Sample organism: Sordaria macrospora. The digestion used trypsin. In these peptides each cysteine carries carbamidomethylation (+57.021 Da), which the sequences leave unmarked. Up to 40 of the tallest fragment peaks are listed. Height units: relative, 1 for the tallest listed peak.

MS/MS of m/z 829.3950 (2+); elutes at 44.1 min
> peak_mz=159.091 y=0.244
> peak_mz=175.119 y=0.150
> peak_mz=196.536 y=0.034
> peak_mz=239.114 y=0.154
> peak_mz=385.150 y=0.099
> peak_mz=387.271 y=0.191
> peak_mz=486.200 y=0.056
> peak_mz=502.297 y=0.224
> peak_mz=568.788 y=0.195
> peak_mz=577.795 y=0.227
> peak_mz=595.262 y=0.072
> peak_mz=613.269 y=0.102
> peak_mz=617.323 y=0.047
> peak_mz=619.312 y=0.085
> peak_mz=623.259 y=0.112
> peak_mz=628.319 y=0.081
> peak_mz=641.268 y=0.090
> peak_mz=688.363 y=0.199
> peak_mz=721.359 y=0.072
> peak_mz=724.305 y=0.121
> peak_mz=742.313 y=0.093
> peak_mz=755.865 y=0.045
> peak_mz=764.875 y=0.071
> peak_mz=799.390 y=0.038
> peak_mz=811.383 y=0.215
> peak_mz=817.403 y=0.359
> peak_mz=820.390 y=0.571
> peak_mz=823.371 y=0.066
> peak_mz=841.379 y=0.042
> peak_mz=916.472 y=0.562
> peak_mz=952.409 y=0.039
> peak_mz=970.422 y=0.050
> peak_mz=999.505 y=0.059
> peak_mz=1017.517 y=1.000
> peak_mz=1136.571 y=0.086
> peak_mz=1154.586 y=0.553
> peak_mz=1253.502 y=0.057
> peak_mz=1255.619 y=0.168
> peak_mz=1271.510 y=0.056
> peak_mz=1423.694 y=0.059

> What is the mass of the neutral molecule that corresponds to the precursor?
That works out to 1656.775 Da: (m/z − 1.00728) × 2.

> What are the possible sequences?
1. ESWTHTVEADDVLR	99%

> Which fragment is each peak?
175.12 y_1; 387.27 y_3; 502.30 y_4; 617.32 y_5; 688.36 y_6; 817.40 y_7; 916.47 y_8; 1017.52 y_9; 1154.59 y_10; 577.80 y_10²⁺; 1255.62 y_11; 628.32 y_11²⁺; 721.36 y_12²⁺; 764.88 y_13²⁺; 641.27 b_5; 742.31 b_6; 841.38 b_7; 970.42 b_8; 1271.51 b_11; 799.39 y_7-H2O; 999.51 y_9-H2O; 1136.57 y_10-H2O; 568.79 y_10-H2O²⁺; 619.31 y_11-H2O²⁺; 1423.69 y_12-H2O; 755.87 y_13-H2O²⁺; 385.15 b_3-H2O; 486.20 b_4-H2O; 623.26 b_5-H2O; 724.31 b_6-H2O; 823.37 b_7-H2O; 952.41 b_8-H2O; 1253.50 b_11-H2O; 613.27 a_5; 820.39 precursor-H2O²⁺; 239.11 internal TH; 159.09 imm(W)

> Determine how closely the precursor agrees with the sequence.
The expected m/z is 829.3945, making the error +0.7 ppm.

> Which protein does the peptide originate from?
Uncharacterized protein (SMACR_07760, A0A8S8ZPT6), residues 274 to 287.